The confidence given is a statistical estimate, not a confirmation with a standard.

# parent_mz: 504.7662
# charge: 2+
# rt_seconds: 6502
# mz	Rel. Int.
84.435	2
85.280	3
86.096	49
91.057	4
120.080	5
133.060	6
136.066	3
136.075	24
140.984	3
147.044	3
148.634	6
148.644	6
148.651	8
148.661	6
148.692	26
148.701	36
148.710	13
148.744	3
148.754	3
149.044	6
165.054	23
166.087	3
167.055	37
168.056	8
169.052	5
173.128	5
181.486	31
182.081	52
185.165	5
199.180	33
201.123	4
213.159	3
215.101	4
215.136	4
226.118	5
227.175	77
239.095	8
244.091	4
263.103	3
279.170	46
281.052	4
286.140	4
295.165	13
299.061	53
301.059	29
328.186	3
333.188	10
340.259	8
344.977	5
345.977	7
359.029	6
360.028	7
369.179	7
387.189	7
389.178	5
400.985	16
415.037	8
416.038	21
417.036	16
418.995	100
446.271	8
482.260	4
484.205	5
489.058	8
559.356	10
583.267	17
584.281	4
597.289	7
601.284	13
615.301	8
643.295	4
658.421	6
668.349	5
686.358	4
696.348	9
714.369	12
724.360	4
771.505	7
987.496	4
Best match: VDIGDTIIY, fair, 75%
Annotated peaks: y1 = 182.081; imm. L/I = 86.096; imm. Y = 136.075; b6-H2O = 583.267; b6 = 601.284; y2 = 295.165; b7 = 714.369; b7-H2O = 696.348; b2 = 215.101; b3 = 328.186

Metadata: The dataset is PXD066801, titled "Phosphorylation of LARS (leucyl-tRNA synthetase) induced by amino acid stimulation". The sample was sourced from Homo sapiens. The sample: strain: HEK293T; material: cells; genotype: overexpression of FLAG-tagged LARS; extract: anti-FLAG affinity purification, in-gel digest of LARS band. The protease used was trypsin. Instrument of acquisition: Orbitrap Eclipse.